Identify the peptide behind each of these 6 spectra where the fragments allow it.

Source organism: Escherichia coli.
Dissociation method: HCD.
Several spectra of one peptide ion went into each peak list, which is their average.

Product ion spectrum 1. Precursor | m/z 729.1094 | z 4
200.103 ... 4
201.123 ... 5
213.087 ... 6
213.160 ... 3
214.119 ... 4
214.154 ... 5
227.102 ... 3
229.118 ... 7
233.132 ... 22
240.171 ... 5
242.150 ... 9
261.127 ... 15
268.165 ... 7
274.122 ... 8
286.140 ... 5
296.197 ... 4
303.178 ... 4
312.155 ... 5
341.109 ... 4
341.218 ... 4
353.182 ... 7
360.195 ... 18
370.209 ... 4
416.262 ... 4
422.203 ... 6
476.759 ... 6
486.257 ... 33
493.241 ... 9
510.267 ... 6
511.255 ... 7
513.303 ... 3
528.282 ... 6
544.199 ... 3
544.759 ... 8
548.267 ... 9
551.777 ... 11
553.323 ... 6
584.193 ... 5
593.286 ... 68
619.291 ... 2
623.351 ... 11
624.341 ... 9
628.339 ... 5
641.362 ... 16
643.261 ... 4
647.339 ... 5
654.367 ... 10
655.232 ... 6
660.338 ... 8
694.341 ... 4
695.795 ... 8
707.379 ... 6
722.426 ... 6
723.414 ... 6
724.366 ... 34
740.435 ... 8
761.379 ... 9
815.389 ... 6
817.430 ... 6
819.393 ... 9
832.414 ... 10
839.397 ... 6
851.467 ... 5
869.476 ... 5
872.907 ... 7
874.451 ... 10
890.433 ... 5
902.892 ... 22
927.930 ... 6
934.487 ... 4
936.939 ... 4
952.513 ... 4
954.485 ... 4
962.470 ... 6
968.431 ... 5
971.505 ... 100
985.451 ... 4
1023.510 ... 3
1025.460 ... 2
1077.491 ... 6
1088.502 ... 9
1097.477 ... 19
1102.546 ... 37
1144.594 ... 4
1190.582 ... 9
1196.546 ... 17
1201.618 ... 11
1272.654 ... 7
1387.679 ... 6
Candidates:
1) QLQSALVETAQN(+0.98)NQDAVMPGYTHLQR | 90%
2) QLQSALVETAQNN(+0.98)QDAVMPGYTHLQR | 10%
These differ only in where the modification sits.
Modifications: deamidation on N12
Explained peaks (best match): y(8) (971.505) | y(9) (1102.546) | y(8) 2+ (486.257) | b(6) (641.362) | y(9) 2+ (551.777) | b(6)-H2O (623.351) | y(10) (1201.618) | y(7) (874.451) | y(5) (654.367) | b(2) (242.150) | b(6)-NH3 (624.341) | b(7) (740.435) | y(11) (1272.654) | b(3)-NH3 (353.182) | internal-VE (229.118) | b(5)-NH3 (511.255) | y(15) 2+ (872.907) | y(4) (553.323) | b(5) (528.282) | y(6) (817.430) | b(7)-H2O (722.426) | b(5)-H2O (510.267) | y(16)-H2O 2+ (927.930) | y(12) (1387.679) | y(14) 2+ (815.389) | internal-DAV (286.140) | b(8) (869.476) | a(2) (214.154) | internal-VE-CO (201.123) | b(8)-H2O (851.467) | y(3) (416.262) | y(16) 2+ (936.939) | b(3) (370.209) | y(8)-NH3 (954.485) | y(2) (303.178) | b(9)-H2O (952.513) | y(12) 2+ (694.341) | internal-AQ (200.103) | internal-LV (213.160)

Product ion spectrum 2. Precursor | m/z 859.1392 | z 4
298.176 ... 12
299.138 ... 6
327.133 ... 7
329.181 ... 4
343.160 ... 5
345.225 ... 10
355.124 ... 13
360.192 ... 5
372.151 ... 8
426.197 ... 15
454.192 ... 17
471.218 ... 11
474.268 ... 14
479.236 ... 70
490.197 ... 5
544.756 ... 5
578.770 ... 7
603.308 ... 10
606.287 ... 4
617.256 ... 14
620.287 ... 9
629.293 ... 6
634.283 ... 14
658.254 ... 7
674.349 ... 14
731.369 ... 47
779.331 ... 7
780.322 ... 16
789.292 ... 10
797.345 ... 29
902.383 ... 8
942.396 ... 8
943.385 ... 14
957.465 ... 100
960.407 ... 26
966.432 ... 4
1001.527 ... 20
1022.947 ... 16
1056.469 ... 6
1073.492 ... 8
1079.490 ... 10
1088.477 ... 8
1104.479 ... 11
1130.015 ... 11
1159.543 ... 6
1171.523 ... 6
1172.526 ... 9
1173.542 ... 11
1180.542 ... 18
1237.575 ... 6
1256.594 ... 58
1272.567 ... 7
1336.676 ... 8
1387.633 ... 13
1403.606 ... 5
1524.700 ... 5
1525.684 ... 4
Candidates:
1) QENVYYYITTLNEN(+0.98)YHMPAMPEGAEEGIR | 75%
2) QENVYYYITTLN(+0.98)ENYHMPAMPEGAEEGIR | 20%
These differ only in where the modification sits.
Explained peaks (best match): y(9) (957.465) | y(9) 2+ (479.236) | y(12) (1256.594) | y(7) (731.369) | b(6) (797.345) | b(7) (960.407) | b(4)-NH3 (454.192) | b(6)-NH3 (780.322) | internal-VYY (426.197) | y(6) (674.349) | b(7)-NH3 (943.385) | b(5) (634.283) | y(4) (474.268) | b(5)-NH3 (617.256) | y(13) (1387.633) | b(3)-NH3 (355.124) | b(4) (471.218) | y(3) (345.225) | y(5) (603.308) | y(12)-NH3 2+ (620.287) | y(21)-NH3 2+ (1172.526) | b(3) (372.151) | b(7)-H2O (942.396) | b(8) (1073.492) | b(6)-H2O (779.331) | internal-YY (327.133) | y(22) 2+ (1237.575) | y(11) (1159.543) | b(8)-NH3 (1056.469) | internal-YY-CO (299.138) | y(14) (1524.700) | internal-ENV (343.160) | internal-YYY (490.197) | y(10) 2+ (544.756) | y(14) isotope (1525.684) | internal-TLN (329.181) | a(5) (606.287)

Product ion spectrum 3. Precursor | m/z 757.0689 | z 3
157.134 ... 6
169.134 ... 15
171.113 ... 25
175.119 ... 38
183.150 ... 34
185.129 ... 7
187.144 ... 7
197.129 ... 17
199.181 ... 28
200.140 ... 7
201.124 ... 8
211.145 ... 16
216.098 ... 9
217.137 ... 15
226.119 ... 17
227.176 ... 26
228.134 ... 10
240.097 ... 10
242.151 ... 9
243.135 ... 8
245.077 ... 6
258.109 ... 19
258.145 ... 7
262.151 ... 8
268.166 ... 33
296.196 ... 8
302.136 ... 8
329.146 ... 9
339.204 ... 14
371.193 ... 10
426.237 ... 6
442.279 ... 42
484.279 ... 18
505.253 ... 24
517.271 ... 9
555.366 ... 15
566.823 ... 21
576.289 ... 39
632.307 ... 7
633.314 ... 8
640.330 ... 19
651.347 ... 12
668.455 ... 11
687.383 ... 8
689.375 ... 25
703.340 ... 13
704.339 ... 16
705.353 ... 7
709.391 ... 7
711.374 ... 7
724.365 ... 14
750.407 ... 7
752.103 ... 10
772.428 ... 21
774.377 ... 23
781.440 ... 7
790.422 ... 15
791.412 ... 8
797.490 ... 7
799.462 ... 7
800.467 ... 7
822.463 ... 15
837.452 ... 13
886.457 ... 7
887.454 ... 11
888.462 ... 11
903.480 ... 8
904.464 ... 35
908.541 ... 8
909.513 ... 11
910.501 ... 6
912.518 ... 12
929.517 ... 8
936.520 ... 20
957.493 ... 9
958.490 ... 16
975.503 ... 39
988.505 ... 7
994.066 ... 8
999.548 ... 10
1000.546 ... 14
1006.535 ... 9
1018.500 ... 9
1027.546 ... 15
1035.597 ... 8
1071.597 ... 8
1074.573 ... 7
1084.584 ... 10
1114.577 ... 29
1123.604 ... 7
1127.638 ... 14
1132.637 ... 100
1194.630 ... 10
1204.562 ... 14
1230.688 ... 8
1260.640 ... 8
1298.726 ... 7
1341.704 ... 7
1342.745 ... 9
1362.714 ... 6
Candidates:
1) QELLTTLQN(+0.98)LSN(+0.98)DELLPVAR | 99%
Modifications: deamidation on N9 and deamidation on N12
Explained peaks: y(4) (442.279) | y(1) (175.119) | internal-PVA (268.166) | y(10) (1114.577) | b(2) (258.109) | b(4) (484.279) | y(5) (555.366) | y(9) (1027.546) | y(8) (912.518) | y(6) (668.455) | b(8)-H2O (909.513) | b(2)-H2O (240.097) | b(3) (371.193) | y(7) (797.490) | b(7)-H2O (781.440) | b(7) isotope (800.467) | b(7) (799.462) | b(8)-NH3 (910.501)

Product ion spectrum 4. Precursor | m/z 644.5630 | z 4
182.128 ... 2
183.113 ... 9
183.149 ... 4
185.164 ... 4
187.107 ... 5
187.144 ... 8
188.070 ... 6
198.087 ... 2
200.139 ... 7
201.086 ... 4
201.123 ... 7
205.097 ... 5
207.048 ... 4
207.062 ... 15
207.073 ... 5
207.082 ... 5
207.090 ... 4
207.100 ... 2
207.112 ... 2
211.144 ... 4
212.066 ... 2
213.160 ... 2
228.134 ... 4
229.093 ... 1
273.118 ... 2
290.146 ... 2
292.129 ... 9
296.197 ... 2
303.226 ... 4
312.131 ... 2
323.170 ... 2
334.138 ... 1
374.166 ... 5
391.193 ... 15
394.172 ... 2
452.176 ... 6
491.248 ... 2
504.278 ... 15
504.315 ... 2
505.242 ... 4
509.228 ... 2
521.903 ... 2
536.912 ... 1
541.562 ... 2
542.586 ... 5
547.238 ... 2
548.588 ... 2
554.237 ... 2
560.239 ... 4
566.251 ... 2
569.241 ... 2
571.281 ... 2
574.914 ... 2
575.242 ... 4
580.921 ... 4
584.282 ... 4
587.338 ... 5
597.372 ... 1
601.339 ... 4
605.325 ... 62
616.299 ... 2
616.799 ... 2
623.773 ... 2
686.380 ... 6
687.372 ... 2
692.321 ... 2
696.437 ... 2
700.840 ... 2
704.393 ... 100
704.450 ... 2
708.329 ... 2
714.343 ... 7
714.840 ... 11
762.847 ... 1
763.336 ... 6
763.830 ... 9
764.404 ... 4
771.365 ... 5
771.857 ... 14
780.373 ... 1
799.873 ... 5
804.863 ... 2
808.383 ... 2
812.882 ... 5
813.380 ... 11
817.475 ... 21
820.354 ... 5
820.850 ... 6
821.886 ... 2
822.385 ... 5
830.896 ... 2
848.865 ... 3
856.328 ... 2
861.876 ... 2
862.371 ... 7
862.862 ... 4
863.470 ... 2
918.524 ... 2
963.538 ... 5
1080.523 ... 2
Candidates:
1) QVSDGVAHIHAS(+79.97)FNNTIVTITDR | 70%
2) QVS(+79.97)DGVAHIHASFNNTIVTITDR | 20%
These differ only in where the modification sits.
Explained peaks (best match): y(6) (704.393) | y(5) (605.325) | y(7) (817.475) | y(4) (504.278) | y(3) (391.193) | b(14)-NH3 2+ (763.830) | internal-VT-H2O (183.113) | a(2) (200.139) | internal-VT (201.123) | b(14)-H2O 2+ (763.336) | b(15)-NH3 2+ (820.850) | y(6)-H2O (686.380) | y(3)-NH3 (374.166) | b(15)-H2O 2+ (820.354) | internal-VS (187.107) | internal-IV-CO (185.164) | b(2) (228.134) | y(2)-NH3 (273.118) | internal-IV (213.160) | y(8) (918.524) | b(16)-H3PO4 2+ (830.896) | y(6)-NH3 (687.372) | y(2) (290.146) | b(15)-H3PO4 2+ (780.373) | internal-NN (229.093)

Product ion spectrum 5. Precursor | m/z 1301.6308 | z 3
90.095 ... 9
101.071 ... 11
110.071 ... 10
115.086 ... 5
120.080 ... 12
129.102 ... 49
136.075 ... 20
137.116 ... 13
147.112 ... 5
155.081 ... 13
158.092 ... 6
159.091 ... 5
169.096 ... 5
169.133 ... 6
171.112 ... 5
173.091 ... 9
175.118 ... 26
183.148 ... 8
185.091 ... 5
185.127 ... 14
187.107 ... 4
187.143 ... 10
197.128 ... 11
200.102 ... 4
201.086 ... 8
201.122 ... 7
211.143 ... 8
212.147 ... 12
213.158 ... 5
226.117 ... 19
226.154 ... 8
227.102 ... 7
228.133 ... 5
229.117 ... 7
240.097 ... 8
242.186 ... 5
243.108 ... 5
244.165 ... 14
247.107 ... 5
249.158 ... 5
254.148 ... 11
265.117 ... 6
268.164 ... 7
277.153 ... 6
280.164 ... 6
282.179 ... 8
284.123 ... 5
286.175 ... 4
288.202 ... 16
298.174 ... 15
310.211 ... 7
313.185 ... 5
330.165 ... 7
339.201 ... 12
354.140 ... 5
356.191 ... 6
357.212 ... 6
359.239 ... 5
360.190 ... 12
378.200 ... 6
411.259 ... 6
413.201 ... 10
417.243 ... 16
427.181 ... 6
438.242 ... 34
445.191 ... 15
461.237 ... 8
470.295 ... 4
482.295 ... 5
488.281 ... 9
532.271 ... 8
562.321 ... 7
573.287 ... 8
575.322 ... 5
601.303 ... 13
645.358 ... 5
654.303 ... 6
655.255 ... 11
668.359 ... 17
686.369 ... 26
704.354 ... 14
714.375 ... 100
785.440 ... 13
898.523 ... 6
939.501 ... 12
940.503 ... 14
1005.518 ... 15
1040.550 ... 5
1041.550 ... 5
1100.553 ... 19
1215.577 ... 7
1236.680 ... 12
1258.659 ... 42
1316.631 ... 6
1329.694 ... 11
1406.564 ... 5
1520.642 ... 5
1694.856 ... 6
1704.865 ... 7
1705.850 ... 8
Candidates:
1) Q(-17.03)EPTDTPVSHDDTIVVTAAEQN(+0.98)LQAPGVSTITADEIR | 90%
Modifications: cyclisation to pyroglutamate on Q1 and deamidation on N22
Explained peaks: y(12) (1258.659) | y(1) (175.118) | y(2) (288.202) | y(3) (417.243) | y(9) (1005.518) | y(6) (704.354) | y(13) (1329.694) | imm Q (101.071) | b(6) (655.255) | imm H (110.071) | y(4) (532.271) | y(1)-NH3 (158.092) | b(13) (1406.564)

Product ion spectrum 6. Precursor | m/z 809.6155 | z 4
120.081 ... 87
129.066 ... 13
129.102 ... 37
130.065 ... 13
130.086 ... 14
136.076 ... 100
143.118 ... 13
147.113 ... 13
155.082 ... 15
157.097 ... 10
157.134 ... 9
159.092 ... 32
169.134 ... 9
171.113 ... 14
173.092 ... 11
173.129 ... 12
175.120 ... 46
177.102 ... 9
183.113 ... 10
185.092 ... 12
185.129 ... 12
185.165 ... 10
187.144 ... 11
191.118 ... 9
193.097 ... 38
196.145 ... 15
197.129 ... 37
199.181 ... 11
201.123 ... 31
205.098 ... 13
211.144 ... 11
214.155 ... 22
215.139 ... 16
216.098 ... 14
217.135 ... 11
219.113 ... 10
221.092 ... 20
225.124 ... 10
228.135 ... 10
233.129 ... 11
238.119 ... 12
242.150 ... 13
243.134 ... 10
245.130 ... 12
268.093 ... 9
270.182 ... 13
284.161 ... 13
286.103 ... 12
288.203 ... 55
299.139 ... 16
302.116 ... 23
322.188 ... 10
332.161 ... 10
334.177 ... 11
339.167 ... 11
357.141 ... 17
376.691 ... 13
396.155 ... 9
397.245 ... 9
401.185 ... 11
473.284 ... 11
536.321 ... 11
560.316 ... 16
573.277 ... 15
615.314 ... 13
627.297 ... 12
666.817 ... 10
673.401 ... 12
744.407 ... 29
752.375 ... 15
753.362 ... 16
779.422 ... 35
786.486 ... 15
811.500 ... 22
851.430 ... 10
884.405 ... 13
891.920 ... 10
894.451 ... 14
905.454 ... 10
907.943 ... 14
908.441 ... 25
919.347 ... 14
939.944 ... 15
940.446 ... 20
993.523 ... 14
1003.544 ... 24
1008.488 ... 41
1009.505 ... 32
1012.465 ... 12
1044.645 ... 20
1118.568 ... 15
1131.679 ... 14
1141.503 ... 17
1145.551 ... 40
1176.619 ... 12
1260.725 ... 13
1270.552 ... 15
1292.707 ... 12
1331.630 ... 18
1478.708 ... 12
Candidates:
1) Q(-17.03)LDLYHM(+15.99)QEEAPGM(+15.99)VFWHNDGWTIFR | 90%
Modifications: cyclisation to pyroglutamate on Q1, oxidation on M7 and oxidation on M14
Explained peaks: imm Y (136.076) | imm F (120.081) | y(1) (175.120) | y(8) (1008.488) | y(9) (1145.551) | a(2) (197.129) | y(6) (779.422) | imm W (159.092) | y(8) isotope (1009.505) | y(15)-CH4SO 2+ isotope (908.441) | internal-PGM(+15.99) (302.116) | y(15) 2+ isotope (940.446) | y(10) (1331.630) | b(6) (753.362) | y(9) 2+ (573.277) | y(15) 2+ (939.944) | y(7) (894.451) | y(15)-CH4SO 2+ (907.943) | y(11) (1478.708) | y(4) (536.321) | internal-PGM(+15.99)V (401.185) | b(2) (225.124) | y(2) (322.188)